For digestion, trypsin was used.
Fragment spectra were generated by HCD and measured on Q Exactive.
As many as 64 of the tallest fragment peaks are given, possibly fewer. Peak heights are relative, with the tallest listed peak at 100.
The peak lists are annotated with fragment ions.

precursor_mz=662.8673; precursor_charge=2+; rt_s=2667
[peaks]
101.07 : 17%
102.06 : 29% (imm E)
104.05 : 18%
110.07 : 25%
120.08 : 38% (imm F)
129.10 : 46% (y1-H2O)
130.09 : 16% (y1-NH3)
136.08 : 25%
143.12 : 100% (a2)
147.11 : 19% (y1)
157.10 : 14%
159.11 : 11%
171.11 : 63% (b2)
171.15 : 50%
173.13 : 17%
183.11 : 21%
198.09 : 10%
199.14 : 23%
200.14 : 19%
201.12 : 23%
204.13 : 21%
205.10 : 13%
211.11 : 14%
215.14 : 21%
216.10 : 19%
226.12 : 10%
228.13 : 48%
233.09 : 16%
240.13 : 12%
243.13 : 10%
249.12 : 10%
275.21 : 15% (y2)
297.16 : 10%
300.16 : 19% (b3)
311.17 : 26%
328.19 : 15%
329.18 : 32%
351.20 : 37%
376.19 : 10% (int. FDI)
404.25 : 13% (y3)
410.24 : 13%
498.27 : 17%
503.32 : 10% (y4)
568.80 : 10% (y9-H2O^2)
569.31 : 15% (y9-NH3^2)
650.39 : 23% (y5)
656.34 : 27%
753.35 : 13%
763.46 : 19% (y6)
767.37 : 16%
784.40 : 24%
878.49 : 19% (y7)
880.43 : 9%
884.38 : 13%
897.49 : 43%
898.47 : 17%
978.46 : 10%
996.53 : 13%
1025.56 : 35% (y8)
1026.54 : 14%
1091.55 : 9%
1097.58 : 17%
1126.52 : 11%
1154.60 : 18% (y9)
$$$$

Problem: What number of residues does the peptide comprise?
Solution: Peptide length = 11 residues.

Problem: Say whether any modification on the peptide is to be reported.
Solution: Negative.

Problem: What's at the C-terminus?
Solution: Lysine [K].

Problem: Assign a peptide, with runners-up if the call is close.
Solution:
1) GLEFDIFVEKK, strong

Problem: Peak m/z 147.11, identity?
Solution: m/z 147.11, ion y1, the last residue (K), charge 1+.